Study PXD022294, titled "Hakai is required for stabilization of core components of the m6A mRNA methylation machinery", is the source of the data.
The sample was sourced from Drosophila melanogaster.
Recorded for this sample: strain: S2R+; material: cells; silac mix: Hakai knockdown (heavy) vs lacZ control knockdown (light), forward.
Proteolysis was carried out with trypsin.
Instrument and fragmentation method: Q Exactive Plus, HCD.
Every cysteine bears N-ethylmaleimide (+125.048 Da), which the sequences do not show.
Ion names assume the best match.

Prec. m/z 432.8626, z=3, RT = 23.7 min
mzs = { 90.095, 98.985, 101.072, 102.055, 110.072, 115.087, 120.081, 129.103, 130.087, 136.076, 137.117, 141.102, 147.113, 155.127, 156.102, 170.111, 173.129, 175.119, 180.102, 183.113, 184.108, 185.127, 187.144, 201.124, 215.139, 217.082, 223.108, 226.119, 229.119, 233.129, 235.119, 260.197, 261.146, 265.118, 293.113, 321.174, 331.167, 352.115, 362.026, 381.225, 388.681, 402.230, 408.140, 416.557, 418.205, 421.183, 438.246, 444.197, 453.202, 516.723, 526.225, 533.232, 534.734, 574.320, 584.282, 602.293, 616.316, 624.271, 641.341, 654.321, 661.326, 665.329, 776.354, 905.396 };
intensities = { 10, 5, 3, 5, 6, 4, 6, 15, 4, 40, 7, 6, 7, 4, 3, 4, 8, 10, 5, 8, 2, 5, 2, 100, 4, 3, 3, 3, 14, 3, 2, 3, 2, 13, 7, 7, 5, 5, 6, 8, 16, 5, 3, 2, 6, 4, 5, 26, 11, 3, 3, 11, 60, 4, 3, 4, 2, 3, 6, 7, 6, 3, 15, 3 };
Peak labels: 102.06 immonium E | 136.08 immonium Y | 175.12 y1 | 201.12 a2 | 229.12 b2 | 265.12 internal YE-28 | 293.11 internal YE | 331.17 y5^2 | 388.68 y6^2 | 408.14 internal YED | 418.21 y3 | 444.20 y7-18^2 | 453.20 y7^2 | 526.23 y8-17^2 | 533.23 y4 | 534.73 y8^2 | 661.33 y5 | 776.35 y6 | 905.40 y7
Likeliest peptide: DLYEDKDNER
Match probability: 99%
Modifications: none
Share of listed intensity explained: 62%
Protein: Splicing factor 3A subunit 3 (noi, O46106)
Order not fixed by the main ion series: D1-L2, N8-E9